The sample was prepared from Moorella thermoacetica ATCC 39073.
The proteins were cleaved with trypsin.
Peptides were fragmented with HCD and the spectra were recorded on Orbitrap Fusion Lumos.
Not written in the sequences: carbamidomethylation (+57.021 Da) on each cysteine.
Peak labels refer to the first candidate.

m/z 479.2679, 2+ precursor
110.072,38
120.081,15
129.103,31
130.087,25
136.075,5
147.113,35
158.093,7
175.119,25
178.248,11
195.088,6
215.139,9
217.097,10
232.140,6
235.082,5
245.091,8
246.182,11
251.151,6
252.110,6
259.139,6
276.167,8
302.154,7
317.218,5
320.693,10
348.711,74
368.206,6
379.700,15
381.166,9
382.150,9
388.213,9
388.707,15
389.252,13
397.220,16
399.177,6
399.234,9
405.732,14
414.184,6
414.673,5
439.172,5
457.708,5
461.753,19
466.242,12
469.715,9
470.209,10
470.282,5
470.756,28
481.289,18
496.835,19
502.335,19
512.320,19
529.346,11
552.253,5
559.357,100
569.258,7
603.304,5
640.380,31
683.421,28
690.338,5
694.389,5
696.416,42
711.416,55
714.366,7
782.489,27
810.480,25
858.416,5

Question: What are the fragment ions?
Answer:
110.072	H immonium
120.081	F immonium
158.093	y1-17
175.119	y1
195.088	internal HG
215.139	internal LT
245.091	b2-17
252.110	internal NH
259.139	y2-17
276.167	y2
348.711	y6(2+)
381.166	b3-18
382.150	b3-17
389.252	y3
397.220	y7-17(2+)
399.177	b3
405.732	y7(2+)
439.172	b4-17
470.756	parent-17(2+)
502.335	y4
552.253	b5-17
559.357	y5
696.416	y6

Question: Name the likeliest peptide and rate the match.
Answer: FNHGILTR, 99%
Looks chimeric with: RLELQAVK, charge 2, m/z 478.80; its peaks: y1 147.113, y2 246.182, y3 317.218, b3 399.234, b4 512.320, b5 640.380, b6 711.416, b7 810.480